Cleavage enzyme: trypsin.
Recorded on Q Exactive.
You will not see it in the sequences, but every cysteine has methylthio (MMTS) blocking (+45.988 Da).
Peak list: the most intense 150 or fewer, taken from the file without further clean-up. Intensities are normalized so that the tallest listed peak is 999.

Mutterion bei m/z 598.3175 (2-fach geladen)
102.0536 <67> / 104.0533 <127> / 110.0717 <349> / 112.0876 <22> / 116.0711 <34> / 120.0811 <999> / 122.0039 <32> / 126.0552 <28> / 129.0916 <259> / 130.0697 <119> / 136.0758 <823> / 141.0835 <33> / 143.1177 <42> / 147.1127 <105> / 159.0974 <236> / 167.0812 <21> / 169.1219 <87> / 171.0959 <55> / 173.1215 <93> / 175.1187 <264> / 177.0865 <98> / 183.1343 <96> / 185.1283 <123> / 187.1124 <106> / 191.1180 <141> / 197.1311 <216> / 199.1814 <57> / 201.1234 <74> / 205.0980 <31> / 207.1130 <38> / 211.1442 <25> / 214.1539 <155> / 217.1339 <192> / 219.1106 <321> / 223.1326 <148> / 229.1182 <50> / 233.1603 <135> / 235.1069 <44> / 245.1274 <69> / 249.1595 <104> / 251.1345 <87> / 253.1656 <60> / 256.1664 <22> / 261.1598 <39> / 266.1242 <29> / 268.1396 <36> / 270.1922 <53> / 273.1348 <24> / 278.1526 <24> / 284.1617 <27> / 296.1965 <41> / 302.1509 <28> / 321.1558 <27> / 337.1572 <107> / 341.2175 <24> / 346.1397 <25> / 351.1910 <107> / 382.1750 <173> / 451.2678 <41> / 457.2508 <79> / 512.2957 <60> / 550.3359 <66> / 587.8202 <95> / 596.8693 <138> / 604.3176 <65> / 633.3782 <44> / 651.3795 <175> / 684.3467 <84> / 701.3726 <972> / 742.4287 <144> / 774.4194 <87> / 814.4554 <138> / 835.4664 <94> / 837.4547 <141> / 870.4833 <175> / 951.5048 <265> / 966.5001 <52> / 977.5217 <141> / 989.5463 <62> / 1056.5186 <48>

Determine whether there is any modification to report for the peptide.
No modifications to list.

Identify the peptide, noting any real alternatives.
FAYLPFGAGPR (firm, 99%)

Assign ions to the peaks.
175.1187 y1; 457.2508 y5; 604.3176 y6; 701.3726 y7; 351.1910 y7 2+; 814.4554 y8; 977.5217 y9; 219.1106 b2; 382.1750 b3; 684.3467 y7-NH3; 191.1180 a2; 205.0980 int. FG; 207.1130 int. AY-CO; 211.1442 int. LP; 217.1339 int. PF-CO; 235.1069 int. AY; 245.1274 int. PF; 302.1509 int. PFG; 112.0876 immonium R-NH3; 120.0811 immonium F; 136.0758 immonium Y